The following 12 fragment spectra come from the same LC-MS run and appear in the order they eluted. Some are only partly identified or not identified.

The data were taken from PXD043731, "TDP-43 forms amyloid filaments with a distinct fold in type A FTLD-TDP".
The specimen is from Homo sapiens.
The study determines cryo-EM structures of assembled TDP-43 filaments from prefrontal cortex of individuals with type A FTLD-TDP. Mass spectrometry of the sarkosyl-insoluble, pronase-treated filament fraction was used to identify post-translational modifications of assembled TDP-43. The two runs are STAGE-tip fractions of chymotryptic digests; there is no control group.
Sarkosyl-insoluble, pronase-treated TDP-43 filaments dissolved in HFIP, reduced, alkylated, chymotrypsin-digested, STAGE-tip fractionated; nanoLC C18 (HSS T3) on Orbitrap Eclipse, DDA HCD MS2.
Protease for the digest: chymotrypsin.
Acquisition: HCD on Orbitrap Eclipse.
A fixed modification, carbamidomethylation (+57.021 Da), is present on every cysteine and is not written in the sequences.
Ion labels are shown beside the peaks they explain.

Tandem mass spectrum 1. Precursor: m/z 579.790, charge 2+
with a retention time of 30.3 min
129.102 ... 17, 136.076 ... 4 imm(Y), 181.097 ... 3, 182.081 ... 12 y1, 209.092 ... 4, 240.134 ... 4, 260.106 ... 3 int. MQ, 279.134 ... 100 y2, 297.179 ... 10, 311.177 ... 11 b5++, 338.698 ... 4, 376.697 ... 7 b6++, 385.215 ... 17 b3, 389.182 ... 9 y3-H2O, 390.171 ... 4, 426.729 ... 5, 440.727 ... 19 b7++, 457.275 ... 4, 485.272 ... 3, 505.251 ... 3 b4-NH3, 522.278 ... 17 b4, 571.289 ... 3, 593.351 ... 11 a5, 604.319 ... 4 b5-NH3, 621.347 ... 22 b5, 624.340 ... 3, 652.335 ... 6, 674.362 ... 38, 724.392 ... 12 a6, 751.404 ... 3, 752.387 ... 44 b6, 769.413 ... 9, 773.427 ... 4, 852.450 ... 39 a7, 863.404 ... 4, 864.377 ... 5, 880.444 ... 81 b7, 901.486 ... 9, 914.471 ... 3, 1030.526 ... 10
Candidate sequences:
- IDRHVMQPY [0.99]
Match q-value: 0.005 | Taxon: Homo sapiens

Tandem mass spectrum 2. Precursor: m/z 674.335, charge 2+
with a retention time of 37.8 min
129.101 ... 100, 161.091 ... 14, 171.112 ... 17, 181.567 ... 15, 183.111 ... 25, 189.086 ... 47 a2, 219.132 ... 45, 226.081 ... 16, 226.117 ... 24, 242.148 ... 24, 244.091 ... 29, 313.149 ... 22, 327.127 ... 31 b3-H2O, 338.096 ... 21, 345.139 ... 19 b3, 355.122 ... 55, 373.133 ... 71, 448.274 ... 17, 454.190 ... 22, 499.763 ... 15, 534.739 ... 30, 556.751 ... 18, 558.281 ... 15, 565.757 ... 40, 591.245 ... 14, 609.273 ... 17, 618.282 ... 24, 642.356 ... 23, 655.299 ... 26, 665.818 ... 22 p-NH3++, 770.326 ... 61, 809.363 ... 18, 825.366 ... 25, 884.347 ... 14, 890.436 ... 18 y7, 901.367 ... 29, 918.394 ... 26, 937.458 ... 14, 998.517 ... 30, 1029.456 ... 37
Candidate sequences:
- DTQITKKMGYY [0.40]

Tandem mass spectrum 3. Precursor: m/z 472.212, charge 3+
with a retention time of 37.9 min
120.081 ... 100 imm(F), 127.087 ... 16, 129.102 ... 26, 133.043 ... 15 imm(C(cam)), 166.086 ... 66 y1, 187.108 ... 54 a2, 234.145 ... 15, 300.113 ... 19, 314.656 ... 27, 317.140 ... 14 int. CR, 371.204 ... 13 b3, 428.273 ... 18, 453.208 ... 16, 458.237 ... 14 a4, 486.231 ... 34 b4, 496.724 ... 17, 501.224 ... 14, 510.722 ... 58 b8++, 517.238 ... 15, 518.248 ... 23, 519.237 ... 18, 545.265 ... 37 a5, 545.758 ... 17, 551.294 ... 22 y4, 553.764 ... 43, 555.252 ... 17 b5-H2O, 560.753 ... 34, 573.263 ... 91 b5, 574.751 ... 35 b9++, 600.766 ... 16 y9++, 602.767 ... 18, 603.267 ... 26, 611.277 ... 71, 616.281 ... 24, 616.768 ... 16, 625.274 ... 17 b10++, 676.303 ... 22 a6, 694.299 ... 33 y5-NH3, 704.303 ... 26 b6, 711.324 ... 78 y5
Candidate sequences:
- DVRDSMCRQTF [0.99]
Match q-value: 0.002 | Taxon: Homo sapiens

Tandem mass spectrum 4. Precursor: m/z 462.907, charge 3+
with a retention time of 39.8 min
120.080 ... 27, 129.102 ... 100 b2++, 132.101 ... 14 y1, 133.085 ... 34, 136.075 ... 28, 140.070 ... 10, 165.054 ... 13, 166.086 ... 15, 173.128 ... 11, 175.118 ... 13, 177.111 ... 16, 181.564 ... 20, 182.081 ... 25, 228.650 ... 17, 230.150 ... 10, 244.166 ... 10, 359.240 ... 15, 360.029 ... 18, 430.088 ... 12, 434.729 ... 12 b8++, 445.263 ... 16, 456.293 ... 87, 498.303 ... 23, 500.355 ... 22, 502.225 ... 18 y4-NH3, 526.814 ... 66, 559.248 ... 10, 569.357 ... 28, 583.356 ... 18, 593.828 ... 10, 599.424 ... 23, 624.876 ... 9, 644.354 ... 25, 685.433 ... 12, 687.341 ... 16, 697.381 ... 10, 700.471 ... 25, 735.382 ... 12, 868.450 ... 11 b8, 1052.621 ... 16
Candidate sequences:
- KKADPQEAINCL [0.90]
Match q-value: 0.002

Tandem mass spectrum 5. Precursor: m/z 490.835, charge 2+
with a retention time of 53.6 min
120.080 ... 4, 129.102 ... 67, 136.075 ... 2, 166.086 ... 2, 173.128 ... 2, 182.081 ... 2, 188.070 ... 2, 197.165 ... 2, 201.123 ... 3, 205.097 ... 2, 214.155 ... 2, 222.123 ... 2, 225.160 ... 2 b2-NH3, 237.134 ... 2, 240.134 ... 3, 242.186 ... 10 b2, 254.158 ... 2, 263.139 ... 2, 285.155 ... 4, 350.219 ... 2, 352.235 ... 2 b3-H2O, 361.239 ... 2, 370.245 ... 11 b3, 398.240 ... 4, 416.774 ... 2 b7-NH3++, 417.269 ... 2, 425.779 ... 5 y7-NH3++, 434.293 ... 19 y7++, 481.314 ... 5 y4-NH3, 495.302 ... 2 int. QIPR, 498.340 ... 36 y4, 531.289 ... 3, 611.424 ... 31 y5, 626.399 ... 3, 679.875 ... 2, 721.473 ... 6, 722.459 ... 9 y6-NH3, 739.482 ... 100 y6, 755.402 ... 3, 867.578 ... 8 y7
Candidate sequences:
- IKQIPRIL [0.99]
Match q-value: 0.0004 | Taxon: Homo sapiens

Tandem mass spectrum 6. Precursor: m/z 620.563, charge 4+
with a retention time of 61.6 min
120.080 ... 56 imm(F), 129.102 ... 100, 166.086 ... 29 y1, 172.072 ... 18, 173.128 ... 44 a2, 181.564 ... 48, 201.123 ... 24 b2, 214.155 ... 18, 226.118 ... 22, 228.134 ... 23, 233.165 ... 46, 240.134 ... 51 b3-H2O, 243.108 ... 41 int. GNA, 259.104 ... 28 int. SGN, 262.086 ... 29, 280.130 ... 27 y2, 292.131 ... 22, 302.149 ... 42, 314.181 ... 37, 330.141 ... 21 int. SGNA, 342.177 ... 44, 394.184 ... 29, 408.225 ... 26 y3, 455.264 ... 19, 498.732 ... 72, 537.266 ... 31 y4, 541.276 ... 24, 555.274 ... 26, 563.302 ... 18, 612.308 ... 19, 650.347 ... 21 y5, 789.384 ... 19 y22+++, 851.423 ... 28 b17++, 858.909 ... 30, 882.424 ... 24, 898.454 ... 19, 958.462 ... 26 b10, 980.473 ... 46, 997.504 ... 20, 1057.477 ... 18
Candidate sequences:
- ISGNAASDKNIKDGVCAQIEKNF [0.90]
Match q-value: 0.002 | Taxon: Homo sapiens

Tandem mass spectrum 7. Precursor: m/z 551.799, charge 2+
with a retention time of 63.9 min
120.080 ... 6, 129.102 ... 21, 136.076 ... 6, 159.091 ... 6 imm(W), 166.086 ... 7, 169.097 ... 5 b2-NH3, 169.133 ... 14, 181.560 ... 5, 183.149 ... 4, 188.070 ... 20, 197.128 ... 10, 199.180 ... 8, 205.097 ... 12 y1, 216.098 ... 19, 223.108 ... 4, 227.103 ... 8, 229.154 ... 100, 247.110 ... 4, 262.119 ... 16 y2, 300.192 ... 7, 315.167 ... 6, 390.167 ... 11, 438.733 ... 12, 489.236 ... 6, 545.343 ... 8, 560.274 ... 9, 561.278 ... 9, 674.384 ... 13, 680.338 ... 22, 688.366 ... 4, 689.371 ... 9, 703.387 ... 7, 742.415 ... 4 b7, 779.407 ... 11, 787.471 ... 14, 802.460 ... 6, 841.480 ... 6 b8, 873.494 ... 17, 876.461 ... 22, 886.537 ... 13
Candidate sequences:
- KGQLVESVGW [0.90]
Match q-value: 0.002 | Taxon: Homo sapiens

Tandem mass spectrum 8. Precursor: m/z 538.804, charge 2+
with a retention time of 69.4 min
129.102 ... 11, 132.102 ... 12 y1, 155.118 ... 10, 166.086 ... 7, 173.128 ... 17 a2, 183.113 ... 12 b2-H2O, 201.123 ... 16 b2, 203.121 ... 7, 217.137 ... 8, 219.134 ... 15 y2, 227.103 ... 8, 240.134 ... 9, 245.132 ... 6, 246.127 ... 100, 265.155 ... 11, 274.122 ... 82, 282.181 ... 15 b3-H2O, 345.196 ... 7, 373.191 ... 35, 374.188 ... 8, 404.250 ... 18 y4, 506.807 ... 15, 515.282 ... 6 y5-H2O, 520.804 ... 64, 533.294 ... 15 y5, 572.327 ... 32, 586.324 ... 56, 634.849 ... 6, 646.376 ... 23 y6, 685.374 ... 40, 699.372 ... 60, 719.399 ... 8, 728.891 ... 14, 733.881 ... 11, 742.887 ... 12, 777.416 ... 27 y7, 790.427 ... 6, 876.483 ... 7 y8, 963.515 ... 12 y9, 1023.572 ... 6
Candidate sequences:
- LSVMLEKGSL [0.99]
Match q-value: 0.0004 | Taxon: Homo sapiens

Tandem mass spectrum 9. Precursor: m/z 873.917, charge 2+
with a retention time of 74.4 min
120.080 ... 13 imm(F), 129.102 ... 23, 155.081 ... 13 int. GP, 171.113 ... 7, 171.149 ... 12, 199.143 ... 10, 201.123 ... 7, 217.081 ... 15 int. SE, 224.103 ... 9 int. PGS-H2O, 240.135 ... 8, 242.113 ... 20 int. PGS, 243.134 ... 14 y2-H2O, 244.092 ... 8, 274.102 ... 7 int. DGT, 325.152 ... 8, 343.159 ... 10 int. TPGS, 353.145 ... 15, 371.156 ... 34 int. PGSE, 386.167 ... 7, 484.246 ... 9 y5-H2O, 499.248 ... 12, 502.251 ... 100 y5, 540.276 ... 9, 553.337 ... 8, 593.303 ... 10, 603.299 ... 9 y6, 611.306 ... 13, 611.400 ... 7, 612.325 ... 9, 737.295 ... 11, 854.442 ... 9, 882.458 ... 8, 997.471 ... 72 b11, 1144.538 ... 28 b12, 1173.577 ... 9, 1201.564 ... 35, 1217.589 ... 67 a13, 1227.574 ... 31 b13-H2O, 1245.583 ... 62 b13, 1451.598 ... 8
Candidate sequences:
- AGGPGRDGTIDFTPGSEL [0.60]

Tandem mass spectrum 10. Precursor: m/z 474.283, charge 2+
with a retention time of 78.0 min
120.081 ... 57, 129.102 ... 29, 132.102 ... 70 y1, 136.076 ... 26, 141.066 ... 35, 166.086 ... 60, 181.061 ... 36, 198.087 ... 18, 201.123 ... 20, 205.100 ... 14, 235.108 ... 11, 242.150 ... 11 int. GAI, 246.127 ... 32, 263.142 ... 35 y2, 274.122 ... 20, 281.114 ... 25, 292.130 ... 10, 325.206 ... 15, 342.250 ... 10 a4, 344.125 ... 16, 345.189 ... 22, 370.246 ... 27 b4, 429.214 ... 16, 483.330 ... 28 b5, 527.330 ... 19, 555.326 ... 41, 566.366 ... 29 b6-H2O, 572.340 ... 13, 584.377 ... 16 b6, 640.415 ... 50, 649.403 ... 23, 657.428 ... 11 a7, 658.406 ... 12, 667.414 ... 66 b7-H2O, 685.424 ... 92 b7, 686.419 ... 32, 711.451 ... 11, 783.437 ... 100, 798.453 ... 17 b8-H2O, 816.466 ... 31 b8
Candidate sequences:
- KGAILTTML [0.99]
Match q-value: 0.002

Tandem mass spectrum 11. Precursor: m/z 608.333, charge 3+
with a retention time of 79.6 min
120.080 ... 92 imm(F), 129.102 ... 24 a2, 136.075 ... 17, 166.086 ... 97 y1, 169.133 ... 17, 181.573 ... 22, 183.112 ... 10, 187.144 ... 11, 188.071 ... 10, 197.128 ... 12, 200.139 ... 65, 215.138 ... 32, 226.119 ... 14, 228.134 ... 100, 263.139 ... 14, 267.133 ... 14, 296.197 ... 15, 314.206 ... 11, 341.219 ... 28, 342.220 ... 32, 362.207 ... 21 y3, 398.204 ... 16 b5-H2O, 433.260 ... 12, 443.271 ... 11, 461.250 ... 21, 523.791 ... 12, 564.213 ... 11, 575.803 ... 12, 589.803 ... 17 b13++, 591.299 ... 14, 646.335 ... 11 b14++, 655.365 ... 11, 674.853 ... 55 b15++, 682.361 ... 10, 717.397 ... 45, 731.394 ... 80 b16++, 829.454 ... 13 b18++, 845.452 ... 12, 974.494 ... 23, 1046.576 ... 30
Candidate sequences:
- VGGTTPGKGGQTHLGLPVF [0.90]
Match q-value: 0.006 | Taxon: Homo sapiens

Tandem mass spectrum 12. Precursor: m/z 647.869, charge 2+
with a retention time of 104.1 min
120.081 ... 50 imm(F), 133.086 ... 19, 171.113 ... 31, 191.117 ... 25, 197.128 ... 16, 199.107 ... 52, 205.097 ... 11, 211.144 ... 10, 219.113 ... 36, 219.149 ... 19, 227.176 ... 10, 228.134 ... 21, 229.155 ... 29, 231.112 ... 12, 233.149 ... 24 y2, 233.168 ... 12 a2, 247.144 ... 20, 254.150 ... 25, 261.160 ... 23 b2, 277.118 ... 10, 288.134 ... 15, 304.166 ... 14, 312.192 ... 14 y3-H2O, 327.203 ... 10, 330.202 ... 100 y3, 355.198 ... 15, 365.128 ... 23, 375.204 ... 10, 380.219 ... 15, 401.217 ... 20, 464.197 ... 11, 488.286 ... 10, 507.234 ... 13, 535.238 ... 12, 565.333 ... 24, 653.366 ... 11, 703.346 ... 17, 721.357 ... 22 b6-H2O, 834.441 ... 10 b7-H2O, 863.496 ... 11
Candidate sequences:
- IFFETTLIPTL [0.90]
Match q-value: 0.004 | Taxon: Homo sapiens